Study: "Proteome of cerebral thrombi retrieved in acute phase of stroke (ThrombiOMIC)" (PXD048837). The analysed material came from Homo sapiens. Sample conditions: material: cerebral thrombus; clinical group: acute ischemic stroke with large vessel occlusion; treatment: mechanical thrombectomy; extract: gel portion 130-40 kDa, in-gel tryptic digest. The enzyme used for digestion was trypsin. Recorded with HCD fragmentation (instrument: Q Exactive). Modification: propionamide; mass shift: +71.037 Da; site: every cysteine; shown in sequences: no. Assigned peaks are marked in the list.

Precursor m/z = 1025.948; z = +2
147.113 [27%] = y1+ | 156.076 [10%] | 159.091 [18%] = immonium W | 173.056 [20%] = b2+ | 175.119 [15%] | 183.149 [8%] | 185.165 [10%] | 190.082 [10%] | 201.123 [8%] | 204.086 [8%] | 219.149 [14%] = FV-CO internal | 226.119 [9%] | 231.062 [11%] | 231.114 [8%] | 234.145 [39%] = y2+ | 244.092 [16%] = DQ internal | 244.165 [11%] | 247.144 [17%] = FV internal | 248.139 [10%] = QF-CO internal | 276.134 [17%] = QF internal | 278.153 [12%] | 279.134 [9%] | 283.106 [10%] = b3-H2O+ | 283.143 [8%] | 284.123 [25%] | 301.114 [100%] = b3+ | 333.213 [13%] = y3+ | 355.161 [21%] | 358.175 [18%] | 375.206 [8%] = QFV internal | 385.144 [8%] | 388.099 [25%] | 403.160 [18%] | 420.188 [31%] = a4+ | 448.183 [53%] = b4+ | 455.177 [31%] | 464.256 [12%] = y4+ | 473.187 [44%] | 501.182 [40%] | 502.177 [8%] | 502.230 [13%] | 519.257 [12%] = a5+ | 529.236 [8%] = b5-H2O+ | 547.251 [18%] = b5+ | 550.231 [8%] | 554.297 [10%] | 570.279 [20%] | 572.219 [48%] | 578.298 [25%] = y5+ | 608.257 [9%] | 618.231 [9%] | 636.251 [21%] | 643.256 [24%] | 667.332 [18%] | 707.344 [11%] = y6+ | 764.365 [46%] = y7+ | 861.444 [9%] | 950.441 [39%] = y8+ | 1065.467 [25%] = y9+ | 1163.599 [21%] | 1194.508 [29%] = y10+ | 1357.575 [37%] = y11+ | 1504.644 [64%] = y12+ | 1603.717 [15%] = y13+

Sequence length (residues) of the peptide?
The peptide has 17 residues.

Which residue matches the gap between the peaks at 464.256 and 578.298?
Observed 114.042, residue mass 114.043, matched to asparagine (N).

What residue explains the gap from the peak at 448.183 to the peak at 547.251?
The gap equals 99.068 and corresponds to valine (V), which has a residue mass of 99.068.

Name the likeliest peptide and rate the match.
GDQFVFYEDWGENMVSK
Reliability: 99%